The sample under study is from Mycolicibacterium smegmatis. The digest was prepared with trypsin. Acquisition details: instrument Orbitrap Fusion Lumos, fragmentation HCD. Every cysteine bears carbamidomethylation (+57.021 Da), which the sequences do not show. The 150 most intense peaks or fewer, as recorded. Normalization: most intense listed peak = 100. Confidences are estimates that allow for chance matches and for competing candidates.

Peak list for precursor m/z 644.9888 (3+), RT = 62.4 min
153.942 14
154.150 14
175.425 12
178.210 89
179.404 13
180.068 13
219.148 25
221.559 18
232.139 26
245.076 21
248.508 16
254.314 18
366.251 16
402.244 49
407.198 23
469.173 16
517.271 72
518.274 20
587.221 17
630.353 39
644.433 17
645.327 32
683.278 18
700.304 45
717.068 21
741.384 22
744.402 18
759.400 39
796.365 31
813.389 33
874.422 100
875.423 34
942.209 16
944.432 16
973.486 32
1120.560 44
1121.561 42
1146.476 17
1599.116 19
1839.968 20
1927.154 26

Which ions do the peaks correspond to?
y_2 at 232.139, int DE at 245.076, y_4 at 402.244, y_5 at 517.271, y_5 isotope at 518.274, b_5 at 587.221, y_6 at 630.353, b_6-NH3 at 683.278, b_6 at 700.304, y_7-H2O at 741.384, y_7 at 759.400, b_7-NH3 at 796.365, b_7 at 813.389, y_8 at 874.422, y_8 isotope at 875.423, y_9 at 973.486, y_10 at 1120.560, y_10 isotope at 1121.561

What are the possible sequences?
1) QNSPCIIFVDEIDAVGR (confidence 99%)

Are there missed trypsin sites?
No missed sites.

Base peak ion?
The peak at m/z 874.422 is assigned to y_8, which represents the last 8 residues (DEIDAVGR), charge 1+.